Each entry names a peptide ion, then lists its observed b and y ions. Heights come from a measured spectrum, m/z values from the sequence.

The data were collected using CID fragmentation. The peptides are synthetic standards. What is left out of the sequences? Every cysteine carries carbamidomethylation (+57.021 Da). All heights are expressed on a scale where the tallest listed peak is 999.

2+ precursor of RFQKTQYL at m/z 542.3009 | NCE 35
295.165	505	y2
304.177	189	b2
331.193	42	b5(2+)
395.222	158	b6(2+)
423.224	74	y3
432.235	999	b3
476.754	862	b7(2+)
524.271	294	y4
560.330	736	b4
652.366	126	y5
661.378	252	b5
780.425	21	y6
789.437	820	b6
927.493	42	y7
952.500	21	b7

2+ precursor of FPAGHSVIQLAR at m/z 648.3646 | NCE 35
245.128	70	b2
246.156	30	y2
299.143	30	b6(2+)
316.166	40	b3
359.240	50	y3
373.187	50	b4
462.275	240	y8(2+)
469.248	20	b9(2+)
487.299	150	y4
490.785	180	y9(2+)
510.246	240	b5
525.790	10	b10(2+)
526.304	200	y10(2+)
561.309	40	b11(2+)
574.830	999	y11(2+)
597.278	80	b6
600.383	340	y5
696.346	210	b7
699.451	280	y6
786.483	759	y7
809.430	80	b8
923.542	270	y8
937.489	50	b9
980.564	400	y9
1050.573	50	b10
1051.601	350	y10
1121.610	80	b11
1148.653	20	y11

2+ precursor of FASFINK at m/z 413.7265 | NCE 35
147.113	10	y1
219.113	360	b2
261.156	40	y2
306.145	40	b3
374.240	60	y3
453.213	10	b4
521.308	80	y4
566.297	30	b5
608.340	999	y5
679.377	120	y6
680.340	50	b6

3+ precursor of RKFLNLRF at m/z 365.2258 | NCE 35
166.086	79	y1
216.640	79	b3(2+)
218.139	16	y3(2+)
273.182	285	b4(2+)
285.203	238	b2
322.187	444	y2
330.203	48	b5(2+)
331.703	63	y5(2+)
386.745	32	b6(2+)
405.237	32	y6(2+)
432.272	159	b3
435.271	999	y3
464.796	127	b7(2+)
469.285	32	y7(2+)
545.356	159	b4
549.314	936	y4
662.398	95	y5
809.467	48	y6